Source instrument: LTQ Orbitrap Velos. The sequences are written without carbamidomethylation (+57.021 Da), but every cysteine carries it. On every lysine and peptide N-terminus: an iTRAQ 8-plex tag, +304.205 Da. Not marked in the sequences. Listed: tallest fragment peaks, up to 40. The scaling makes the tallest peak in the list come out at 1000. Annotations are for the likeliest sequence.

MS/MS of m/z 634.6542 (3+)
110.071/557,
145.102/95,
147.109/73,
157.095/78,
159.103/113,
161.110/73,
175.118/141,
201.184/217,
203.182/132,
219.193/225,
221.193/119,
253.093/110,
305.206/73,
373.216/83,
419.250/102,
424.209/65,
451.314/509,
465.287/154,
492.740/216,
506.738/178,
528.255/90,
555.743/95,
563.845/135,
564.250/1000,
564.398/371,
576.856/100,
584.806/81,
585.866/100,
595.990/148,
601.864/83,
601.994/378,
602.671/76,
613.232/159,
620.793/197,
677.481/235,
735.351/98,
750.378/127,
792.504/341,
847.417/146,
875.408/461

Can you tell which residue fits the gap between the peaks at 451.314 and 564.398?
They sit 113.084 apart, and that matches leucine or isoleucine (L/I) (residue mass 113.084).

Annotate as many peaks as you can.
451.31,y1
564.40,y2
677.48,y3
792.50,y4
465.29,y5²⁺
419.25,b1
735.35,b4
613.23,b8²⁺
875.41,b6-H3PO4
506.74,b7-H3PO4²⁺
564.25,b8-H3PO4²⁺
620.79,b9-H3PO4²⁺
601.99,p-H3PO4³⁺
253.09,int HD
110.07,imm H
305.21,tag ion

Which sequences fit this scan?
#1 NNSDS(ph)AHDLLK (prob. 0.90)
#2 NNS(ph)DSAHDLLK (prob. 0.10)
Same sequence; the site is what is uncertain.

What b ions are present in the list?
b1, b4 and b8.